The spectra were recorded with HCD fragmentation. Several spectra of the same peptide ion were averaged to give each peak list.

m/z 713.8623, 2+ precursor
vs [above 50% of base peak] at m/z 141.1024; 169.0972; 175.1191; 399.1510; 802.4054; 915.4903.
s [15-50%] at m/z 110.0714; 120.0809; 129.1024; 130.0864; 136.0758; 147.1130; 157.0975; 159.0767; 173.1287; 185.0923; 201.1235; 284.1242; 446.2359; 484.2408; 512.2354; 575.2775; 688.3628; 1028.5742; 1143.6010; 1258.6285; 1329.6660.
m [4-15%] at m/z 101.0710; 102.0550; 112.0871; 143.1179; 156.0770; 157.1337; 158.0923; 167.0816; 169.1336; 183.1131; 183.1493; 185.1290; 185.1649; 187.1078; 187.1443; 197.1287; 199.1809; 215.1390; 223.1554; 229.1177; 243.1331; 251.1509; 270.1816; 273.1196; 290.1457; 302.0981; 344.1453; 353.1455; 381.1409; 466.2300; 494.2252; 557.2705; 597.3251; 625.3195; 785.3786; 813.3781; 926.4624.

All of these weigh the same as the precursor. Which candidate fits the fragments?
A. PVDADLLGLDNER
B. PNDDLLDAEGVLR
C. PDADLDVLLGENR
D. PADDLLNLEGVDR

D; PADDLLNLEGVDR. The matched b and y ions number 3 for A, 2 for B, 8 for C and 16 for D.

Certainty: almost certain, 99%
Assignments: immonium E 102.0550 | immonium R-NH3 112.0871 | internal GV-CO 129.1024 | a2 141.1024 | internal GV 157.0975 | y1-NH3 158.0923 | b2 169.0972 | y1 175.1191 | internal DL-CO 201.1235 | internal LE-CO 215.1390 | internal DL 229.1177 | internal LE 243.1331 | y2-NH3 273.1196 | b3 284.1242 | y2 290.1457 | internal ADD 302.0981 | internal DDL 344.1453 | b4-H2O 381.1409 | b4 399.1510 | y4 446.2359 | a5 484.2408 | b5-H2O 494.2252 | b5 512.2354 | y5-H2O 557.2705 | y5 575.2775 | a6 597.3251 | b6 625.3195 | y6 688.3628 | y7-NH3 785.3786 | y7 802.4054 | y8 915.4903 | y9 1028.5742 | y10 1143.6010 | y11 1258.6285 | y12 1329.6660